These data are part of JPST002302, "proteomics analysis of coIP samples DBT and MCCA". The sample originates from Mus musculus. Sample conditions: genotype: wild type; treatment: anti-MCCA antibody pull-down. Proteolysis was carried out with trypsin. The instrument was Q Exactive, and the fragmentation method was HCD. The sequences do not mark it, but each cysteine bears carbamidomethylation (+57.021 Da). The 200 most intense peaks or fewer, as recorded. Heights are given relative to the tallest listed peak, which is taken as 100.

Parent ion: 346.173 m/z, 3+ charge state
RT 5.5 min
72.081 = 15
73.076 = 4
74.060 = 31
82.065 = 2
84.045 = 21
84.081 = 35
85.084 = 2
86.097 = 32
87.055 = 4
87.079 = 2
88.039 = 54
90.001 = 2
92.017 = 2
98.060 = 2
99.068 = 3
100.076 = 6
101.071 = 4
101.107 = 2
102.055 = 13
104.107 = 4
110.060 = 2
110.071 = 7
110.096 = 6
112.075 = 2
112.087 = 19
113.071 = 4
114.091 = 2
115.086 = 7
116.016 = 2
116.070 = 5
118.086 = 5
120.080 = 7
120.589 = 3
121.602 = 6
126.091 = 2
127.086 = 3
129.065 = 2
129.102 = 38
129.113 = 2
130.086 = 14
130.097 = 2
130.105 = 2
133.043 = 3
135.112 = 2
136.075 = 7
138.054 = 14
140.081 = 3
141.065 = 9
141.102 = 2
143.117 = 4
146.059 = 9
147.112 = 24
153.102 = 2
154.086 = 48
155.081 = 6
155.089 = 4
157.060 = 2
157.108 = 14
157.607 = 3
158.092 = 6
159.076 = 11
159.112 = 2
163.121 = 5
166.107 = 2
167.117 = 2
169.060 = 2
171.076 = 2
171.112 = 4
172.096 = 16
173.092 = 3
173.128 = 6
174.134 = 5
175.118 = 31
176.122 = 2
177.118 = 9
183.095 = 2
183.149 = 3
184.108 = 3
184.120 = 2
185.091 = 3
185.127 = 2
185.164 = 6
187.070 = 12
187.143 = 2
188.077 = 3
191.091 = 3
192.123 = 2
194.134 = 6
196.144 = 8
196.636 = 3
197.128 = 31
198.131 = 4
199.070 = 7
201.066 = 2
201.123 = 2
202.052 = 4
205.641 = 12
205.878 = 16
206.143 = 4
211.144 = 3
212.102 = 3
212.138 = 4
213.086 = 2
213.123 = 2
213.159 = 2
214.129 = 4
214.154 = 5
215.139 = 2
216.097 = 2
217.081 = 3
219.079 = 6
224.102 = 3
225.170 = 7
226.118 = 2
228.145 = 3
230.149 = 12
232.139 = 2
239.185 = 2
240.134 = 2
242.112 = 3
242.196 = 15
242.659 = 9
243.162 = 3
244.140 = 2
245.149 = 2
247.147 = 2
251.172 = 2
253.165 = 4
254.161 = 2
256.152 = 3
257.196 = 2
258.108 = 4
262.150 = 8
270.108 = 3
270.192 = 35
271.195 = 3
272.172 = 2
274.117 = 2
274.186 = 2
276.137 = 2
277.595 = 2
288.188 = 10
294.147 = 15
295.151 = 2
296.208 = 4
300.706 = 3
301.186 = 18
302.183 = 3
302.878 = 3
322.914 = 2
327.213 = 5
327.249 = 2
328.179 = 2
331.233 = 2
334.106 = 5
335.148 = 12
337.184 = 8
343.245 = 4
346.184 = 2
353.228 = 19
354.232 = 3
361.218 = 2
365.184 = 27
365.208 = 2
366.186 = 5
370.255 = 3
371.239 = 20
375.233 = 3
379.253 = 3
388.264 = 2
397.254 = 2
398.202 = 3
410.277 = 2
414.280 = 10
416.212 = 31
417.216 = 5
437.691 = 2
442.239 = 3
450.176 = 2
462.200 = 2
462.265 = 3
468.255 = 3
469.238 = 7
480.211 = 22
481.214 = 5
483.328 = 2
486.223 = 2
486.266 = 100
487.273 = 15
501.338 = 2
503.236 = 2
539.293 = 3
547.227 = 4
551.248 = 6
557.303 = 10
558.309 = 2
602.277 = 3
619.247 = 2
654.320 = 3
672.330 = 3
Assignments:
ion	m/z
y1	147.112
y1^2+	74.060
y2	294.147
y3	365.184
y3^2+	183.095
y4	480.211
y5	551.248
b2	270.192
b3	371.239
b4	486.266
b5	557.303
b6	672.330
y1-18	129.102
y1-17	130.086
y2-64	230.149
y2-18	276.137
y3-64	301.186
y4-64	416.212
y4-18	462.200
y6-64	602.277
b2-17	253.165
b2-17^2+	127.086
b3-18	353.228
b3-18^2+	177.118
b4-18	468.255
b4-17	469.238
b5-18	539.293
b6-18	654.320
a1	129.113
a2	242.196
a3	343.245
int(ADA)	258.108
int(DAM[Oxidation])	334.106
imm. K-17	84.081
imm. L/I	86.097
imm. D	88.039
imm. K	101.107
imm. R-17	112.087
imm. K-17 isotope	85.084
b2 isotope	271.195
y2 isotope	295.151
b3-18 isotope	354.232
y3 isotope	366.186
y4-64 isotope	417.216
y4 isotope	481.214
b4 isotope	487.273
b5 isotope	558.309
Best hit: RLTDADAM[Oxidation]K, 99%
Mods: oxidation on M8 | Cleavages seen: 7 of 8 | Taxon: Mus musculus | Neutral mass: 1035.497 Da | Order taken from the database: R1-L2